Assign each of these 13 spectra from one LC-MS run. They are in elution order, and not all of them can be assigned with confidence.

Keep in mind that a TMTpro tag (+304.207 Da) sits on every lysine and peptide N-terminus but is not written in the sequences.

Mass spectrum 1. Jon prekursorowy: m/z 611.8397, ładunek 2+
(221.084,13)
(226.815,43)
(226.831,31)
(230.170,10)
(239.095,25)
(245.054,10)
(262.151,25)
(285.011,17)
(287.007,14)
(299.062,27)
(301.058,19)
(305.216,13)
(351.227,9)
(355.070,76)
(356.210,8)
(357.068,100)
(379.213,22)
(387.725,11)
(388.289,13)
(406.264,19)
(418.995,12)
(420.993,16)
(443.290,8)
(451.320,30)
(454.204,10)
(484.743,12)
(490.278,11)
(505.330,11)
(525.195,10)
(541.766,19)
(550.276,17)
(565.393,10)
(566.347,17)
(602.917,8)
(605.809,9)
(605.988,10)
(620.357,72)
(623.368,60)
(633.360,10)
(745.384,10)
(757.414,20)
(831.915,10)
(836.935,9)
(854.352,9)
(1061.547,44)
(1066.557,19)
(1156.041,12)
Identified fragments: none
Candidates: unidentified

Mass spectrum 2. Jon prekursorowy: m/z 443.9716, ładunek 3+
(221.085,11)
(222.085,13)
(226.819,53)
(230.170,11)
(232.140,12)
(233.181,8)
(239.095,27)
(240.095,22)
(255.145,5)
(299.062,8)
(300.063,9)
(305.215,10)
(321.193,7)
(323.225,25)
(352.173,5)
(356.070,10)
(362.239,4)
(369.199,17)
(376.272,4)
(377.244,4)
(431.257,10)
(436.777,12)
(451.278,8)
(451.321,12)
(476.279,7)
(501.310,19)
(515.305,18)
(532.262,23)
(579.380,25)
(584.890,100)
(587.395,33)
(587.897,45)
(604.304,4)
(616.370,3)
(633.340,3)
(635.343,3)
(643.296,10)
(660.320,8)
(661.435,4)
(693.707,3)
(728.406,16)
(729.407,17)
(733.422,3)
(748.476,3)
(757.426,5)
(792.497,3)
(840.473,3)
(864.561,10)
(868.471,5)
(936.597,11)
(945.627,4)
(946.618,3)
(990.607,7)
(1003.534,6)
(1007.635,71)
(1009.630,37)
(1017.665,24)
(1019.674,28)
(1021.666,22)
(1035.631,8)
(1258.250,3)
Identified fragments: none
Candidates: no reliable match

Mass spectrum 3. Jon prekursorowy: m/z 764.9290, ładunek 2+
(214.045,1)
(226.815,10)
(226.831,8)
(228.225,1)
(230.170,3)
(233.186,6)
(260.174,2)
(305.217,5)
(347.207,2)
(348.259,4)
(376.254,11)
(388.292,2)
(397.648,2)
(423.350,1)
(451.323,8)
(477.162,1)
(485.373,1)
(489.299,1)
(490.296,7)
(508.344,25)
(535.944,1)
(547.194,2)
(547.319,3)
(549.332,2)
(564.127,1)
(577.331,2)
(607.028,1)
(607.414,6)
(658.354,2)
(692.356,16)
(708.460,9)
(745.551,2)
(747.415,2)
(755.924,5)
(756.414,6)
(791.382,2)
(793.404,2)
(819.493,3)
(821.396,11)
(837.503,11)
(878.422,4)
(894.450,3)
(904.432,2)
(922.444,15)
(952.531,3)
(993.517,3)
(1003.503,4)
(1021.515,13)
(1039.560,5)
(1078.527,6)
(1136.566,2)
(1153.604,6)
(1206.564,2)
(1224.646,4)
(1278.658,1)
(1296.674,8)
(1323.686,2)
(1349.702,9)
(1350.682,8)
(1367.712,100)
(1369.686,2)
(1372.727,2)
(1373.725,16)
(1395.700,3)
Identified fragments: none
Candidates: unknown

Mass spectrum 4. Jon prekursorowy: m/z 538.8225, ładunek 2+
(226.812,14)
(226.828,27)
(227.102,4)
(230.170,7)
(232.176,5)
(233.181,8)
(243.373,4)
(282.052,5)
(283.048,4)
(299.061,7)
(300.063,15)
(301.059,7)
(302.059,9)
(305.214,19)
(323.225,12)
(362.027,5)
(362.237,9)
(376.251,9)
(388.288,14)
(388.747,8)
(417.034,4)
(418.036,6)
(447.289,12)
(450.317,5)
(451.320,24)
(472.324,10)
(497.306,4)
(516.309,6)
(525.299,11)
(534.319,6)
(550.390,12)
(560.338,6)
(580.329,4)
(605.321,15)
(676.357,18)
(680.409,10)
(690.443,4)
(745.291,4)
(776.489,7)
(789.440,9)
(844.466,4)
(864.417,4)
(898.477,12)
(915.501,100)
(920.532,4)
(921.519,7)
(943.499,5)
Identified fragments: 305.214 (tag ion) | 362.237 (b1) | 472.324 (y4) | 605.321 (b3) | 676.357 (b4) | 789.440 (b5)
Candidates:
1. GNEAILR, long shot, 30%

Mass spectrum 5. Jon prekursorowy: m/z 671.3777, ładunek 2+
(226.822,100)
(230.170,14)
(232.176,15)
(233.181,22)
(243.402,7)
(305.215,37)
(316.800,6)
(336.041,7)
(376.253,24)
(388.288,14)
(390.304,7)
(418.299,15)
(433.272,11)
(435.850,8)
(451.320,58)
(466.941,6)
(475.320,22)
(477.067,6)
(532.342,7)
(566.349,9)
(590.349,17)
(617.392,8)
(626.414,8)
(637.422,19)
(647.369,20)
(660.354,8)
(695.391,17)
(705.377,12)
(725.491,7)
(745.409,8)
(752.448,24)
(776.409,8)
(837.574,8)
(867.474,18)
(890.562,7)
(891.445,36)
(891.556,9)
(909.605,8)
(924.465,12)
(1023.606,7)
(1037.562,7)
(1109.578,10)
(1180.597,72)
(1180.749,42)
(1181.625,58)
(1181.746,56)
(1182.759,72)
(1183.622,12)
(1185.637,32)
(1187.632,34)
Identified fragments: 305.215 (tag ion) | 451.320 (y1) | 566.349 (y2) | 590.349 (b3) | 705.377 (b4) | 776.409 (b5) | 891.445 (b6)
Candidates:
1. VEGDADK, toss-up, 50%

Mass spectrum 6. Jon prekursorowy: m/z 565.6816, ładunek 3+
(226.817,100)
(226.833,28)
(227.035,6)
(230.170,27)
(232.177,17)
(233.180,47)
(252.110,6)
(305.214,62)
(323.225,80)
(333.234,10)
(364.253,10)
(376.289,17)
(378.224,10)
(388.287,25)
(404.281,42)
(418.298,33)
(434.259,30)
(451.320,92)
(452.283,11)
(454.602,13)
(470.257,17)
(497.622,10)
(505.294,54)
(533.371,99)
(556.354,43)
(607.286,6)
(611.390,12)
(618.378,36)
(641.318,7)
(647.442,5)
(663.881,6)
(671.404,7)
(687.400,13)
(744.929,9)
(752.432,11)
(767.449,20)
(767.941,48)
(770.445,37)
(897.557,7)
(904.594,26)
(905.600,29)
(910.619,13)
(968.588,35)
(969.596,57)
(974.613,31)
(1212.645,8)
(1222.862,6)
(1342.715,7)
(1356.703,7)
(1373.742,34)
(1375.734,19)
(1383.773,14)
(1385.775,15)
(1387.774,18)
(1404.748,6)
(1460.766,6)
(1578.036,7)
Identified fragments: none
Candidates: no reliable match

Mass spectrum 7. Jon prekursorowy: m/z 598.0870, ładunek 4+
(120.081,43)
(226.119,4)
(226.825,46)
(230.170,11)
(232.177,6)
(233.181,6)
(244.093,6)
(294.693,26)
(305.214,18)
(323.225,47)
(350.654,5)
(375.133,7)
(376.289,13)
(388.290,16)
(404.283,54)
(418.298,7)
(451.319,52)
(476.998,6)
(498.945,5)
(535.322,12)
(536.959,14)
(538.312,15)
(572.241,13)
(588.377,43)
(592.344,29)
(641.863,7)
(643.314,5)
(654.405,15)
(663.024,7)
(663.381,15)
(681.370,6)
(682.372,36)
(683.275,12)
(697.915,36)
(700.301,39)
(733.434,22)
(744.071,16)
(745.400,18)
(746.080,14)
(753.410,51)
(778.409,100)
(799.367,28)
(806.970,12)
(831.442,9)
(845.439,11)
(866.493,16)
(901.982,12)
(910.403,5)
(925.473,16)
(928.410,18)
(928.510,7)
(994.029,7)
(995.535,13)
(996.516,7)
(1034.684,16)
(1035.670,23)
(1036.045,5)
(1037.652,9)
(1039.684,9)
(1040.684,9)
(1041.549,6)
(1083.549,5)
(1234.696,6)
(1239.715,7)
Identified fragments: none
Candidates: unidentified

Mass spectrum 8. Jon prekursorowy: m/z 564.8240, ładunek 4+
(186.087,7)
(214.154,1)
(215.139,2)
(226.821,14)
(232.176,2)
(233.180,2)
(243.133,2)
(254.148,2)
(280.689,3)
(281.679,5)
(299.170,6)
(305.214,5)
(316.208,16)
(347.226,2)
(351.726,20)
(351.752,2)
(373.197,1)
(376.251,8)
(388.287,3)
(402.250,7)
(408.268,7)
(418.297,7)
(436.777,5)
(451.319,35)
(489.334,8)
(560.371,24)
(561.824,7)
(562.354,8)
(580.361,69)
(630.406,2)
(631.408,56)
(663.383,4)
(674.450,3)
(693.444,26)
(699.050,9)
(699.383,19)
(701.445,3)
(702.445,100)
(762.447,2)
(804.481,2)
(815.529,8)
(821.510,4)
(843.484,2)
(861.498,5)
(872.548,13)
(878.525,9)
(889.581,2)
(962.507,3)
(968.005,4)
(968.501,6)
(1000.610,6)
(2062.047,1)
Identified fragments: none
Candidates: no confident match
Several fragments fit a peptide of similar m/z: ALAAALGQIEK [z=3] - 451.319 (y1) | 489.334 (b2) | 560.371 (b3) | 580.361 (y2) | 631.408 (b4) | 693.444 (y3) | 702.445 (b5) | 815.529 (b6) | 821.510 (y4) | 872.548 (b7) | 878.525 (y5) | 1000.610 (b8)

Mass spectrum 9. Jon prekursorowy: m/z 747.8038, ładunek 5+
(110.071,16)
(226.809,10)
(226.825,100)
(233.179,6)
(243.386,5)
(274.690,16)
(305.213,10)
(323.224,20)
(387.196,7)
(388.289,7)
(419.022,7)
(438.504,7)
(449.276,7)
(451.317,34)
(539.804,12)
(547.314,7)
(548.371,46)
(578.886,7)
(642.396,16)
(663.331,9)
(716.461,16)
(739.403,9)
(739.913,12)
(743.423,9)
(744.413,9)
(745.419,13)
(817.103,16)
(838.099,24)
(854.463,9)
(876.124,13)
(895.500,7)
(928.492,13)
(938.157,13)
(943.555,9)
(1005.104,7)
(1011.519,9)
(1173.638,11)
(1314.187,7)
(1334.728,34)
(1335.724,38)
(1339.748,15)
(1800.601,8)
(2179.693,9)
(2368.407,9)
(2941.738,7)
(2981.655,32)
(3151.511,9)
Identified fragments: none
Candidates: none found

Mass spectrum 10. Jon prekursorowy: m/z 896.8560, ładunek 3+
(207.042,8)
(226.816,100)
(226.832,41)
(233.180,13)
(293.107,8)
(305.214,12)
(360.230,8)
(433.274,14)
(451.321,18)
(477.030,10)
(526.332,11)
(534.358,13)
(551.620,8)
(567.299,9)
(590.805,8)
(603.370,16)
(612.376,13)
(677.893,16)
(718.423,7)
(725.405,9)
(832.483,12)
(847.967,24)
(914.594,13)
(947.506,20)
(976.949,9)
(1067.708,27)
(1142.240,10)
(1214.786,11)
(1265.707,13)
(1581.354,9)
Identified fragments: 305.214 (tag ion) | 360.230 (internal VLF) | 433.274 (b1) | 451.321 (y1) | 534.358 (y4++) | 832.483 (b5) | 947.506 (b6) | 1067.708 (y4) | 1214.786 (y5)
Candidates:
1. QINATDWEVLFPSKK, very likely, 90%
Theoretical neutral mass: 2687.5468 Da | Protein match: S-adenosylmethionine:tRNA ribosyltransferase-isomerase (queA, Q6MKY9)

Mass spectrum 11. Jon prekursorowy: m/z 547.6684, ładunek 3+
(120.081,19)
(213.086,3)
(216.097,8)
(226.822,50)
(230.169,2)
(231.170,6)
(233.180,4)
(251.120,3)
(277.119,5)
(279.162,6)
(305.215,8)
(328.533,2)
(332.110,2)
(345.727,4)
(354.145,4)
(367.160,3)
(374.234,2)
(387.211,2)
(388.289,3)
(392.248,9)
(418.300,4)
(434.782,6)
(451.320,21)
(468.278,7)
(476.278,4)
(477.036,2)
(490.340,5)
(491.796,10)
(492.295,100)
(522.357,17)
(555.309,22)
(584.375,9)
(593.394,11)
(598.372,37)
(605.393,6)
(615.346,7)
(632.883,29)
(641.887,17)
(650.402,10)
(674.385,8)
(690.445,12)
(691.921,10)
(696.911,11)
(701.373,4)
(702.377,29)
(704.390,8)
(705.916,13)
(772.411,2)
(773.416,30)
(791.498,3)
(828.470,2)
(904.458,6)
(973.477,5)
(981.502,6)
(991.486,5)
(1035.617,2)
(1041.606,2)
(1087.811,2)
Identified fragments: 231.170 (y2) | 305.215 (tag ion) | 434.782 (b2++) | 492.295 (b3++) | 598.372 (b5++) | 632.883 (b6-H2O++) | 641.887 (b6++) | 696.911 (b7-H2O++) | 705.916 (b7++)
Candidates:
1. MKDLVSQLV, toss-up, 55%
Probable second peptide in the scan: SYFAMSMFETPAAK [z=4] - 451.320 (y1) | 522.357 (y2) | 555.309 (b2) | 593.394 (y3) | 690.445 (y4) | 702.377 (b3) | 773.416 (b4) | 791.498 (y5) | 904.458 (b5) | 991.486 (b6)

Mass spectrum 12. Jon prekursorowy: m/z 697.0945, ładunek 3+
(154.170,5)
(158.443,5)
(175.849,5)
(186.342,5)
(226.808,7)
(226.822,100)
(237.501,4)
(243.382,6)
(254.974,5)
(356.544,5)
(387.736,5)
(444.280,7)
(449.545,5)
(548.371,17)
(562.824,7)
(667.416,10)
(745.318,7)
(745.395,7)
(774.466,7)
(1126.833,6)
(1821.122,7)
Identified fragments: none
Candidates: unassigned

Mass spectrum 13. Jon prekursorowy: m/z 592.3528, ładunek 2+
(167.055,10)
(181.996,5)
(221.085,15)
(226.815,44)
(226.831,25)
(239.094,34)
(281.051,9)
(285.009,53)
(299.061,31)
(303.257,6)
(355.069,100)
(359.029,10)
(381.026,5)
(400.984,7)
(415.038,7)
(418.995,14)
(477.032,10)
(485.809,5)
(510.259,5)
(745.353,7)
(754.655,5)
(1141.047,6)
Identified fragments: none
Candidates: no peptide assigned

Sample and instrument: The analysed material came from Bdellovibrio bacteriovorus HD100. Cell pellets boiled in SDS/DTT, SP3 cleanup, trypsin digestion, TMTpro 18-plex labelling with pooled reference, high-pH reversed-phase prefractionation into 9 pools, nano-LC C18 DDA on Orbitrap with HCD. Sample conditions: strain: HD100 and K-12 MG1655; material: cell pellet; genotype: wild type; medium: Ca/HEPES buffer. Digestion enzyme: trypsin. The measurements were made on Orbitrap Fusion Lumos.